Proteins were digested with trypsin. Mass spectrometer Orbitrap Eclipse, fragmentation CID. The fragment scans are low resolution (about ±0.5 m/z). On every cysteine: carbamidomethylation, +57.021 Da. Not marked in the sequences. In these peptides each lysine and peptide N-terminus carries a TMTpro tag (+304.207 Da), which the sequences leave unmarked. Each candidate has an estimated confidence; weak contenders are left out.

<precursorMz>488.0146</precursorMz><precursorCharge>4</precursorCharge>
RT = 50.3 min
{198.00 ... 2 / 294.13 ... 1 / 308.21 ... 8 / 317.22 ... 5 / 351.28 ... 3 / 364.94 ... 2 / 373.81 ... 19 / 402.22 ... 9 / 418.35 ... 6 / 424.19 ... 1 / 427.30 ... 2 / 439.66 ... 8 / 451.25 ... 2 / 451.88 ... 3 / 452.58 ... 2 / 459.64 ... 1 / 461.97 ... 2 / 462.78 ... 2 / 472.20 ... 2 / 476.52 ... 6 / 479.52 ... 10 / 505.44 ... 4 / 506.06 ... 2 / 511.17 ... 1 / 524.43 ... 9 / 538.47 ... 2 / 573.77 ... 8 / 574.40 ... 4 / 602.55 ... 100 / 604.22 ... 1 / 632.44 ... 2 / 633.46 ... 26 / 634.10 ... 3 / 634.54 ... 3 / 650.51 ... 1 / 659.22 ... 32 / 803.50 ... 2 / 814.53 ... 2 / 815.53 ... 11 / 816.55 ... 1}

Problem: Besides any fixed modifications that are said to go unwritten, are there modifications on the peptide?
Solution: Modifications to report: none.

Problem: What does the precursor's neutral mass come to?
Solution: 1948.029 Da, the result of (m/z minus 1.00728) times 4.

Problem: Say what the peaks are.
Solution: 574.40 -> y_4 | 524.43 -> y_8^2 | 602.55 -> y_10^2 | 659.22 -> y_11^2 | 439.66 -> y_11^3 | 418.35 -> b_1 | 505.44 -> b_2 | 633.46 -> b_3 | 373.81 -> b_4^2 | 402.22 -> y_10^3 or b_5^2 | 573.77 -> y_9^2 or b_8^2

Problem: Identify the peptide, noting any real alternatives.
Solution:
1) LSQIGVENTEENRR (99%)

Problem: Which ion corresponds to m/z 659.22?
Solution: The peak at m/z 659.22 comes from y_11^2, that is, the last 11 residues (IGVENTEENRR), charge 2+.

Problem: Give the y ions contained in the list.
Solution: y4, y8, y10 and y11.

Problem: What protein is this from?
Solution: Fructose-bisphosphate aldolase C (Aldoc, P05063), residues 44 to 57.

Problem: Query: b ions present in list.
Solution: b1, b2, b3 and b4.